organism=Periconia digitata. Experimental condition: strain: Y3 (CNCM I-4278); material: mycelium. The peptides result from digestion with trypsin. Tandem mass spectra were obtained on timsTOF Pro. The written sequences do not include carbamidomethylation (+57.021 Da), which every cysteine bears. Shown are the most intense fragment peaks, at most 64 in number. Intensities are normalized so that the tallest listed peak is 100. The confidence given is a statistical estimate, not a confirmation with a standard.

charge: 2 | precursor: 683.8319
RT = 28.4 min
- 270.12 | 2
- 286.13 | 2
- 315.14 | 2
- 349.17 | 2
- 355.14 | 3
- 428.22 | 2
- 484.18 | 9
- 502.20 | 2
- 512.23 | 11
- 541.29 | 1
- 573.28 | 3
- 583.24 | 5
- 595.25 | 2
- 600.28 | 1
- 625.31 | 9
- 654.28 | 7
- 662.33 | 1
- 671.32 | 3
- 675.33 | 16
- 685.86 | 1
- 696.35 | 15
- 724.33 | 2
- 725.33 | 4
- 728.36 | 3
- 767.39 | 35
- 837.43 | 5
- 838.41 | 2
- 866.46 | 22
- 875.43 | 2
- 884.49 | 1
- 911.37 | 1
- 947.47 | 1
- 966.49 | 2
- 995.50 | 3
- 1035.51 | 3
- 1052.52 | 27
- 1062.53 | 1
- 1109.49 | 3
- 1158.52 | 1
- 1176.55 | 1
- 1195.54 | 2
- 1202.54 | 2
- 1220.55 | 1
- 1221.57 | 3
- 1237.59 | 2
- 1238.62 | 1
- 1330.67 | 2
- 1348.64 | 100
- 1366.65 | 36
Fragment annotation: precursor (1366.65), y7 (767.39), y10 (1052.52), y8 (866.46), precursor-17(2+) (675.33), y6 (696.35), y4 (512.23), b4-17 (484.18), y5 (625.31), b6-17 (654.28), b5-17 (583.24), b8-18 (837.43), b7-17 (725.33), y9 (995.50), y10-17 (1035.51), b6 (671.32), b3-17 (355.14), y11-17 (1221.57), b7-18 (724.33), y3 (349.17), b8-17 (838.41), b11-18 (1202.54), b2 (315.14), y11 (1238.62), b11 (1220.55), b5 (600.28)
Candidate: QWGEVAAIYSDK (confidence 0.99)
Elemental formula: C62H91N15O20; Calculated mass: 1365.6565 Da; Intensity explained: 62%; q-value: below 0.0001; Protein: 1,3-beta-glucanosyltransferase (PDIGIT_LOCUS2756, A0A9W4U6I7); Residues: 268-279; Protein's organism: Periconia digitata; Precursor neutral mass: 1365.649 Da